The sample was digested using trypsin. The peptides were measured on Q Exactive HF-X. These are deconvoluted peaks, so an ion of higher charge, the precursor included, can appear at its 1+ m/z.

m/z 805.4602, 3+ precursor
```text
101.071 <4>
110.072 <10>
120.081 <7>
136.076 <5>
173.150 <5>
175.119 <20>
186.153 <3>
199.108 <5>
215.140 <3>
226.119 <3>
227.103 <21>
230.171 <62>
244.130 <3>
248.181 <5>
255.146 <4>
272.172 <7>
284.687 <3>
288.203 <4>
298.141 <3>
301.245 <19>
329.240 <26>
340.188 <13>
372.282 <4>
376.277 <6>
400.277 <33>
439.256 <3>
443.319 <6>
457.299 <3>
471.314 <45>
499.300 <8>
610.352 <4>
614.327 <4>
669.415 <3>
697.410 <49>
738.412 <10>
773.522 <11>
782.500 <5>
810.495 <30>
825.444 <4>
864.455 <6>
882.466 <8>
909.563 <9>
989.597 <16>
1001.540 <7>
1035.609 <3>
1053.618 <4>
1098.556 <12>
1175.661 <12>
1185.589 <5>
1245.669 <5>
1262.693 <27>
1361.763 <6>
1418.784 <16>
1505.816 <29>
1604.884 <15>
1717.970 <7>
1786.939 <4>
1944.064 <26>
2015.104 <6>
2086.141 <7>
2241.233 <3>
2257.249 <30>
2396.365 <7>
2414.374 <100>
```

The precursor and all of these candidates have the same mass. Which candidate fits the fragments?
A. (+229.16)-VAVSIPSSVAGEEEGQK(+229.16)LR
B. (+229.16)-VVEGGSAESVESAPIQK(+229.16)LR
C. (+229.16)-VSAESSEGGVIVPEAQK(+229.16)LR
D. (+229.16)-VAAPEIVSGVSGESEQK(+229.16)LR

The answer is D.

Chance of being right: 99%
What each peak is: y(1) (175.119), y(2) (288.203), y(4) (773.522), y(6) (989.597), y(8) (1175.661), y(9) (1262.693), y(10) (1361.763), y(11) (1418.784), y(12) (1505.816), y(13) (1604.884), y(14) (1717.970), y(16) (1944.064), y(17) (2015.104), y(18) (2086.141), b(1) (329.240), b(2) (400.277), b(3) (471.314), b(5) (697.410), b(6) (810.495), b(7) (909.563), b(9) (1053.618), y(9)-NH3 (1245.669), b(9)-H2O (1035.609), a(1) (301.245), a(2) (372.282), a(3) (443.319), a(5) (669.415), a(6) (782.500), precursor (2414.374), int(PE-CO) (199.108), int(VSG-H2O) (226.119), int(PE) (227.103), int(VSG) (244.130), int(APE) (298.141), int(PEI) (340.188), int(PEIV) (439.256), imm. Q (101.071), whole tag (230.171)